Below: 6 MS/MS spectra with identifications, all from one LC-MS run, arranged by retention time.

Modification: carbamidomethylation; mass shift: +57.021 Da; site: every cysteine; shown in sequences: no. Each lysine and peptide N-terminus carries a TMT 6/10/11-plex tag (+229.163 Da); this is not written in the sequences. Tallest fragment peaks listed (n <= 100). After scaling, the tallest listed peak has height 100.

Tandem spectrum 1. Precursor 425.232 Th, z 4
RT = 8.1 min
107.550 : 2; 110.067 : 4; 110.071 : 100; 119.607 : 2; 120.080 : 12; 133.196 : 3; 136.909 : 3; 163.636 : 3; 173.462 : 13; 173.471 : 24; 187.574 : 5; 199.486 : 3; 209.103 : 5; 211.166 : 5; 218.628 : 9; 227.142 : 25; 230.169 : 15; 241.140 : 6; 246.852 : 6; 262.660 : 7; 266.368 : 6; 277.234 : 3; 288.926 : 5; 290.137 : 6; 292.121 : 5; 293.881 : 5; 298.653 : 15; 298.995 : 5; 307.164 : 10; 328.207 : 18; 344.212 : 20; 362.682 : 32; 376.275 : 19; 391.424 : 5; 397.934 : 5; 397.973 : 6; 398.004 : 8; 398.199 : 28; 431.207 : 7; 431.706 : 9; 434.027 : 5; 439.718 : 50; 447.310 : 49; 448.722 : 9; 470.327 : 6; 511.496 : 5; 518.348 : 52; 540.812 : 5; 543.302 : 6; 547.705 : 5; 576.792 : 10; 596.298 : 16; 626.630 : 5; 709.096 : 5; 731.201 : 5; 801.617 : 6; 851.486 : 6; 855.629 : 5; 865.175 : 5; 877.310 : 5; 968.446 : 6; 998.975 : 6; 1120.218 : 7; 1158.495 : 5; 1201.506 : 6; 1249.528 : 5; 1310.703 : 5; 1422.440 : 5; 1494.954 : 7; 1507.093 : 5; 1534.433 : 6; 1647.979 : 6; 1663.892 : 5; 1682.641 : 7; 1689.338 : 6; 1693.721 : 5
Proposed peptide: NHDQATFHAAK, 99%
Theoretical neutral mass: 1696.9051 Da
Matched intensity: 56%
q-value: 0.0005
Assignments:
* 110.071 = imm(H)
* 120.080 = imm(F)
* 209.103 = internal HA
* 230.169 = tag ion
* 241.140 = b2^2
* 290.137 = b3-NH3^2
* 298.653 = b3^2
* 328.207 = y4^2
* 344.212 = b1
* 362.682 = b4^2
* 376.275 = y1
* 398.199 = b5^2
* 439.718 = b6-H2O^2
* 447.310 = y2
* 448.722 = b6^2
* 518.348 = y3
* 543.302 = y8-NH3^2
* 596.298 = b3

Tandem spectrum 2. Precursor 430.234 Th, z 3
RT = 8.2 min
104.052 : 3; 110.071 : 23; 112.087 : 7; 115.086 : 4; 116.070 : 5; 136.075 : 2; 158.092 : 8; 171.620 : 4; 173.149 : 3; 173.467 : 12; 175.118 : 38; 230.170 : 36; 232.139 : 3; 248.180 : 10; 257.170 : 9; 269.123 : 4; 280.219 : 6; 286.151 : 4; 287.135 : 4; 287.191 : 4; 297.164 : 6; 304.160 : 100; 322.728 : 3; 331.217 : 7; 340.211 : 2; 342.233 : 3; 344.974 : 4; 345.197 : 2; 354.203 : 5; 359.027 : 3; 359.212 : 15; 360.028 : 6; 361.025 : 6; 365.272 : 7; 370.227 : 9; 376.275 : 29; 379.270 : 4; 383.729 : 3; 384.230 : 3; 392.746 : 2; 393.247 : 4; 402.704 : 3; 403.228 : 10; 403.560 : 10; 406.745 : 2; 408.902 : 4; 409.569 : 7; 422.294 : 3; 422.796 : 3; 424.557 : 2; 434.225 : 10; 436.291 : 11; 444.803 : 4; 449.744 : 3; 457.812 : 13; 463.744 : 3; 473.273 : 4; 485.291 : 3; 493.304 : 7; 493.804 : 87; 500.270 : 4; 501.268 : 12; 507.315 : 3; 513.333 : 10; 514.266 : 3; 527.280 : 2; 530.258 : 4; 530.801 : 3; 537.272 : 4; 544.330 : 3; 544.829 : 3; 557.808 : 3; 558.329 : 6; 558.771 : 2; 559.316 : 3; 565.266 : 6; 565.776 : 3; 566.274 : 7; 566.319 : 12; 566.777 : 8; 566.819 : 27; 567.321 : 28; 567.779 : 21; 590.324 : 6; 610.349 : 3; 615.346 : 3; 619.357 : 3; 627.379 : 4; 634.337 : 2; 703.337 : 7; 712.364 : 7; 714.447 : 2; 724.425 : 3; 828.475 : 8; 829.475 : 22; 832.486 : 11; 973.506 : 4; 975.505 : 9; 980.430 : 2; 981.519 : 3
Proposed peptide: GM[Oxidation]MPNHK, 90%
Theoretical neutral mass: 1287.6833 Da
Matched intensity: 21%
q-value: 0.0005
Assignments:
* 104.052 = imm(M)
* 110.071 = imm(H)
* 230.170 = tag ion
* 257.170 = y2^2
* 287.191 = b1
* 354.203 = y4-NH3^2
* 370.227 = b2-CH4SO
* 376.275 = y1
* 408.902 = parent-CH4SO^3
* 424.557 = parent-NH3^3
* 434.225 = b2
* 501.268 = b3-CH4SO
* 513.333 = y2
* 537.272 = a3
* 565.266 = b3
* 610.349 = y3-NH3
* 627.379 = y3
* 712.364 = b5-CH4SO
* 724.425 = y4

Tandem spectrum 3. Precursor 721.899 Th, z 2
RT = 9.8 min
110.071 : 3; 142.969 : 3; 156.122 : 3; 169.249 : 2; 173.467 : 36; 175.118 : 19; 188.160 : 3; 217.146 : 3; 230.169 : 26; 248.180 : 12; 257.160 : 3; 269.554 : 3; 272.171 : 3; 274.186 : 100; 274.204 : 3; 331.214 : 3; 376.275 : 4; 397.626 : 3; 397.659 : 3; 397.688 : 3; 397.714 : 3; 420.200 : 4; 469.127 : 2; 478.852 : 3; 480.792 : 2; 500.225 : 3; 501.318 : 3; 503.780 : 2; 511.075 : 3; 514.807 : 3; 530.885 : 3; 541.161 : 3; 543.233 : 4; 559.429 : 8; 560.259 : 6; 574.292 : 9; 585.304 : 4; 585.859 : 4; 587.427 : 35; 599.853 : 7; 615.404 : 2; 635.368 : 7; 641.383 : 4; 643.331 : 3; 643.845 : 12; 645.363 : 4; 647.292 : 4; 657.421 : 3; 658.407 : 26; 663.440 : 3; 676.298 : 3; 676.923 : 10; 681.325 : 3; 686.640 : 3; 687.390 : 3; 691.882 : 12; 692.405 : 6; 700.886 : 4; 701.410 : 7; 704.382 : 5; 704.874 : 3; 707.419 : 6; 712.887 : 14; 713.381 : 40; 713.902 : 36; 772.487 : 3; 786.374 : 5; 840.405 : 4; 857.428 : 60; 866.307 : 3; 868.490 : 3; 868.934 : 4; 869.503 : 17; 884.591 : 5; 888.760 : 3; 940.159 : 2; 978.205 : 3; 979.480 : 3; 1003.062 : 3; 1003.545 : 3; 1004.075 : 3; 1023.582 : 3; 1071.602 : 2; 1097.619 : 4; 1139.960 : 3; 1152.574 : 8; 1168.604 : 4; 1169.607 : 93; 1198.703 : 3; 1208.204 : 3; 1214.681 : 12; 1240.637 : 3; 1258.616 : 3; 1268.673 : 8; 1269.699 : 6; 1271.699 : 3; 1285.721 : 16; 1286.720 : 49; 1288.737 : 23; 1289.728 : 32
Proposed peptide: LSARPDNADVR, 85%
Theoretical neutral mass: 1441.7840 Da
Matched intensity: 36%
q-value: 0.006
Assignments:
* 175.118 = y1
* 230.169 = tag ion
* 257.160 = y2-NH3
* 274.186 = y2
* 501.318 = b3
* 574.292 = y5
* 585.304 = b9^2
* 657.421 = b4
* 712.887 = parent-H2O^2
* 713.381 = parent-NH3^2
* 786.374 = y7
* 869.503 = b6
* 1152.574 = b9-NH3
* 1169.607 = b9
* 1268.673 = b10

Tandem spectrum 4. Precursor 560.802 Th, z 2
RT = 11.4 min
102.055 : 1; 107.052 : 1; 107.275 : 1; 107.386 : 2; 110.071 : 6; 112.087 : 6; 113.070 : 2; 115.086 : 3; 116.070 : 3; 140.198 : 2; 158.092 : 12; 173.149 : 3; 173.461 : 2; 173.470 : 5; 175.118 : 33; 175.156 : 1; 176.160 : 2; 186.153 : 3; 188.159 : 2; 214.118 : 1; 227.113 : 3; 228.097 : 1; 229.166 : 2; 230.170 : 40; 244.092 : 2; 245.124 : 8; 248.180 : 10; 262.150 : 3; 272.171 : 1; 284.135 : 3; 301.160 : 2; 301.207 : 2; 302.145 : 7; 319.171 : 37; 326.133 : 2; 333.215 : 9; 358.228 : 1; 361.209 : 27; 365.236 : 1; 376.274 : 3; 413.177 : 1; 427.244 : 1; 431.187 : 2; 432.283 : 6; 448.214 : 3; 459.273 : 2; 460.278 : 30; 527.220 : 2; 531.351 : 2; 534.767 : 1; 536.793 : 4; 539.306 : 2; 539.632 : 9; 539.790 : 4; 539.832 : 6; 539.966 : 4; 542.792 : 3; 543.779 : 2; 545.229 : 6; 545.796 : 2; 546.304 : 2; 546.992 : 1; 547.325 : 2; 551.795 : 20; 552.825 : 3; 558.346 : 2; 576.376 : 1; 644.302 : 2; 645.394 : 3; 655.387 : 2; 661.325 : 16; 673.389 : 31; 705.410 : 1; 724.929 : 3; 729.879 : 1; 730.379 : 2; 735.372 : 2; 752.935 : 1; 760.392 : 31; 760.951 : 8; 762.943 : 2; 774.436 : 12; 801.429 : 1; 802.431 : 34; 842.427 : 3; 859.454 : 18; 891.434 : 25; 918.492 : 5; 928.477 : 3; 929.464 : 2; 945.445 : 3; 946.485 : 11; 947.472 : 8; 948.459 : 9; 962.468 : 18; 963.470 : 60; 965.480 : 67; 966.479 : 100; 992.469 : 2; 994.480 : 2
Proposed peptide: MVVNEGSR, 99%
Theoretical neutral mass: 1119.5909 Da
Matched intensity: 49%
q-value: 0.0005
Assignments:
* 102.055 = imm(E)
* 112.087 = imm(R-NH3)
* 158.092 = y1-NH3
* 175.118 = y1
* 214.118 = internal VN
* 230.170 = tag ion
* 244.092 = internal NE
* 245.124 = y2-NH3
* 262.150 = y2
* 301.160 = y3-H2O
* 302.145 = y3-NH3
* 319.171 = y3
* 333.215 = a1
* 361.209 = b1
* 431.187 = y4-NH3
* 432.283 = a2
* 448.214 = y4
* 460.278 = b2
* 531.351 = a3
* 545.229 = y5-NH3
* 551.795 = parent-H2O^2
* 644.302 = y6-NH3
* 645.394 = a4
* 661.325 = y6
* 673.389 = b4
* 760.392 = y7
* 774.436 = a5
* 802.431 = b5
* 842.427 = b6-NH3
* 859.454 = b6
* 918.492 = a7
* 928.477 = b7-H2O
* 929.464 = b7-NH3
* 946.485 = b7

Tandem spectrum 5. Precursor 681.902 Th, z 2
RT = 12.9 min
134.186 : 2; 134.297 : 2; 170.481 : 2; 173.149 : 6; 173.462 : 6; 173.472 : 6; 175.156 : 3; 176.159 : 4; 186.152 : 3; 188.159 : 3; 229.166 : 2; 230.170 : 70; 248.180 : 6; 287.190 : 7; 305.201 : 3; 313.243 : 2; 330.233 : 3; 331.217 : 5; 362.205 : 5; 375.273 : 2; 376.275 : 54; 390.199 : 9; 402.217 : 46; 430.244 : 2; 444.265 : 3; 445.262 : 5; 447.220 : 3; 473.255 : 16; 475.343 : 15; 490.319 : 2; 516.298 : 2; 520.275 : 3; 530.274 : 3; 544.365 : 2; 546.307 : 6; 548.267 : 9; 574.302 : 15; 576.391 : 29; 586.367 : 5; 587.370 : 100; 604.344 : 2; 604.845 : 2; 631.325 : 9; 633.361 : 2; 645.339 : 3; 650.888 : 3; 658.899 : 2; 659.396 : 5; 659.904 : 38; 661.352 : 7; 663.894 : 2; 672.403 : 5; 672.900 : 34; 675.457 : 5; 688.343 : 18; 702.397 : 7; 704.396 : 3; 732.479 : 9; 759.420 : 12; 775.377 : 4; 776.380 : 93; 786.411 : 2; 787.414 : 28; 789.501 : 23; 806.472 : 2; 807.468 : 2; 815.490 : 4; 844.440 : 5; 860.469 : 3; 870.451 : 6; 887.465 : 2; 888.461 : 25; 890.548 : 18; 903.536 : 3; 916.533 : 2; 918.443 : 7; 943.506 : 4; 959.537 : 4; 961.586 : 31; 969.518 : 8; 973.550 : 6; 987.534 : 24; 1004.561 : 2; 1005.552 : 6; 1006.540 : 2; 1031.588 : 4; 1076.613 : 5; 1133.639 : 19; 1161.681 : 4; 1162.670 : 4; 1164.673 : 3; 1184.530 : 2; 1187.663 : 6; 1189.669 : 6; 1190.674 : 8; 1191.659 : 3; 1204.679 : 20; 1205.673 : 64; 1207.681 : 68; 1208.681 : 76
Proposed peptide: GDATGGVTVK, 99%
Theoretical neutral mass: 1361.7920 Da
Matched intensity: 42%
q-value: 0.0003
Assignments:
* 230.170 = tag ion
* 287.190 = b1
* 376.275 = y1
* 402.217 = b2
* 445.262 = a3
* 473.255 = b3
* 475.343 = y2
* 546.307 = a4
* 574.302 = b4
* 576.391 = y3
* 631.325 = b5
* 672.900 = parent-H2O^2
* 675.457 = y4
* 688.343 = b6
* 732.479 = y5
* 759.420 = a7
* 787.414 = b7
* 789.501 = y6
* 860.469 = a8
* 870.451 = b8-H2O
* 888.461 = b8
* 890.548 = y7
* 959.537 = a9
* 961.586 = y8
* 969.518 = b9-H2O
* 987.534 = b9
* 1076.613 = y9

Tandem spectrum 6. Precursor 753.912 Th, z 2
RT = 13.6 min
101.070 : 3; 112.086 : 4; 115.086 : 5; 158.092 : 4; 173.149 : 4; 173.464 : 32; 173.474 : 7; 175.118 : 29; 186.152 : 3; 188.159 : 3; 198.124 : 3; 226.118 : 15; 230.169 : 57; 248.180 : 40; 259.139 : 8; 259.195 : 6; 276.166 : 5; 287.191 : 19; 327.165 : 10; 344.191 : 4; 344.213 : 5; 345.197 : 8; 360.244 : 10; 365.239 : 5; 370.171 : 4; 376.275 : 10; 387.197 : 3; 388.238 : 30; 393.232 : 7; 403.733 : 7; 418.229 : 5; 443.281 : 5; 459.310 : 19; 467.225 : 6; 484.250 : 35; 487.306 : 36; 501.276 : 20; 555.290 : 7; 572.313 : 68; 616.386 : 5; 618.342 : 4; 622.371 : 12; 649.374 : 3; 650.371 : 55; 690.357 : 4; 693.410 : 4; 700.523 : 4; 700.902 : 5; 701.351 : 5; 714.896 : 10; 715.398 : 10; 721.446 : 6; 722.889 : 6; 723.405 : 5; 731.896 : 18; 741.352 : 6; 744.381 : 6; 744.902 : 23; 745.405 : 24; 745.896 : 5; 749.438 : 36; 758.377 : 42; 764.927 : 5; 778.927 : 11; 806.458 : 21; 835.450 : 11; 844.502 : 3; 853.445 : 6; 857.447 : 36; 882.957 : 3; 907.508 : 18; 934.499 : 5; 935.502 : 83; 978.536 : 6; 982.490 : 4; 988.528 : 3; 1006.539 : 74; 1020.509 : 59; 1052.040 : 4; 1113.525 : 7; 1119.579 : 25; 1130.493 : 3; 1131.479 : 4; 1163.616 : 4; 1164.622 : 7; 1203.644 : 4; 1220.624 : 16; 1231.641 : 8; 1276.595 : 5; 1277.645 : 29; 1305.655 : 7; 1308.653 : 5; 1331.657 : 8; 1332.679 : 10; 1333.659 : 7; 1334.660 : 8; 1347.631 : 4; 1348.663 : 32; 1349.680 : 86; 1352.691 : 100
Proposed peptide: GTVYVGEAPQTR, 99%
Theoretical neutral mass: 1505.8041 Da
Matched intensity: 60%
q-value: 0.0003
Assignments:
* 101.070 = imm(Q)
* 112.086 = imm(R-NH3)
* 158.092 = y1-NH3
* 175.118 = y1
* 198.124 = internal PQ-CO
* 226.118 = internal PQ
* 230.169 = tag ion
* 259.139 = y2-NH3
* 259.195 = a1
* 276.166 = y2
* 287.191 = b1
* 327.165 = internal PQT
* 360.244 = a2
* 387.197 = y3-NH3
* 388.238 = b2
* 459.310 = a3
* 484.250 = y4-NH3
* 487.306 = b3
* 501.276 = y4
* 555.290 = y5-NH3
* 572.313 = y5
* 622.371 = a4
* 650.371 = b4
* 701.351 = y6
* 721.446 = a5
* 741.352 = y7-NH3
* 744.902 = parent-H2O^2
* 745.405 = parent-H2O^2 iso1
* 749.438 = b5
* 758.377 = y7
* 806.458 = b6
* 857.447 = y8
* 907.508 = a7
* 935.502 = b7
* 988.528 = b8-H2O
* 1006.539 = b8
* 1020.509 = y9
* 1119.579 = y10
* 1220.624 = y11
* 1231.641 = b10

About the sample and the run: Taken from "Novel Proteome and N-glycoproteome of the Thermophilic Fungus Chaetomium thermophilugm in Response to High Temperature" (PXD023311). Biological source: Thermochaetoides thermophila. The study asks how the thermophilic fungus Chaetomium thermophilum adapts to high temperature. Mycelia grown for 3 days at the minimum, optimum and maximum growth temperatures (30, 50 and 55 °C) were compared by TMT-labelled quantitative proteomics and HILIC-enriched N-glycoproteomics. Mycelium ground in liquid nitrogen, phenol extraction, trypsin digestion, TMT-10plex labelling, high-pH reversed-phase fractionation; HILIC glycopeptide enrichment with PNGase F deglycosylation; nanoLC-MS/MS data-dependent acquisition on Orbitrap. Recorded for this sample: strain: CGMCC 3.17990; material: mycelium; medium: CCM medium; time: 3 days growth; temperature: 30, 50 and 55 °C mixed in one TMT set; fraction: 18. Protease used: trypsin. Instrument: Q Exactive Plus (fragmentation by HCD).